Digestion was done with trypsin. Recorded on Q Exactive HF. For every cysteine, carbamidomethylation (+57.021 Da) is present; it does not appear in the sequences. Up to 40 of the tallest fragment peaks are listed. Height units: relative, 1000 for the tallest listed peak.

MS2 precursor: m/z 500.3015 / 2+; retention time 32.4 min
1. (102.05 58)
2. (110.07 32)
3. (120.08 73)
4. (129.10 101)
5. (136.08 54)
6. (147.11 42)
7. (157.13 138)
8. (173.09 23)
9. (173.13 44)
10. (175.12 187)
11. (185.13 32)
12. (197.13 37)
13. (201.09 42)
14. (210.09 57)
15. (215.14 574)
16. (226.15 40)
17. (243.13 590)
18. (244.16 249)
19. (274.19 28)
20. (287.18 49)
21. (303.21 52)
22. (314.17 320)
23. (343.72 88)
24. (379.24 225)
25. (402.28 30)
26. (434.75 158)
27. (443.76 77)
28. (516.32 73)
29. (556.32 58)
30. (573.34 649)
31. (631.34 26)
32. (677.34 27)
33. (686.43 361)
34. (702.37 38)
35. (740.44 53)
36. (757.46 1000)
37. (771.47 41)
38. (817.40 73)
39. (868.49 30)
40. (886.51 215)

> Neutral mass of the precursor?
Taking the proton mass 1.00728 off the m/z and then multiplying by 2 gives 998.588 Da.

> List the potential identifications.
LEALGNVKR
Match probability: 99%

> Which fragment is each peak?
175.12 y1; 303.21 y2; 402.28 y3; 516.32 y4; 573.34 y5; 287.18 y5^2+; 686.43 y6; 343.72 y6^2+; 757.46 y7; 379.24 y7^2+; 886.51 y8; 443.76 y8^2+; 243.13 b2; 314.17 b3; 556.32 y5-NH3; 740.44 y7-NH3; 868.49 y8-H2O; 434.75 y8-H2O^2+; 215.14 a2; 157.13 internal-AL-CO; 173.09 internal-EA-CO; 185.13 internal-AL; 201.09 internal-EA; 102.05 Imm-E

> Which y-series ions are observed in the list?
y1, y2, y3, y4, y5, y6, y7 and y8.

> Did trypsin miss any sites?
1 missed: after K8.